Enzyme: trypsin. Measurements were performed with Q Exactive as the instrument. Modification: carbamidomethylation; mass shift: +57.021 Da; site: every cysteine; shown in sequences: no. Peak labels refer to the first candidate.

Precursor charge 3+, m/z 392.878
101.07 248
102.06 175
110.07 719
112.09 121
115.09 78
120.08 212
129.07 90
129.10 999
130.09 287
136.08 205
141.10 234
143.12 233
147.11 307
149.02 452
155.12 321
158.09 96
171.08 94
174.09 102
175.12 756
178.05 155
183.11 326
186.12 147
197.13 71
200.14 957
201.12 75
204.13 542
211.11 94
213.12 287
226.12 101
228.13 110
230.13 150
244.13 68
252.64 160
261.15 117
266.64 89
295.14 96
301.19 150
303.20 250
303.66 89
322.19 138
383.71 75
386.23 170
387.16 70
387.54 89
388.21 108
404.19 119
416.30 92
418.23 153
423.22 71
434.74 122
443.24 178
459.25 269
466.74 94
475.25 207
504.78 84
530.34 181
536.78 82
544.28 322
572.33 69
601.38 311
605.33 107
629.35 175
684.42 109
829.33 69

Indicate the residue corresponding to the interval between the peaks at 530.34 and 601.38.
gap=71.04; residue=alanine (A); residue mass=71.04

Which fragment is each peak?
112.09: immonium R-NH3
158.09: y1-NH3+
175.12: y1+
200.14: a2+
211.11: b2-NH3+
228.13: b2+
301.19: y5++
386.23: y7-CH4SO++
416.30: y3+
418.23: y7++
466.74: y8-NH3++
475.25: y8++
530.34: y4+
601.38: y5+
684.42: y6-CH4SO+

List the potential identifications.
- NINSM(ox)ANLKR (99%)

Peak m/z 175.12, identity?
At m/z 175.12 the ion is y1+, which denotes the last residue (R), charge 1+.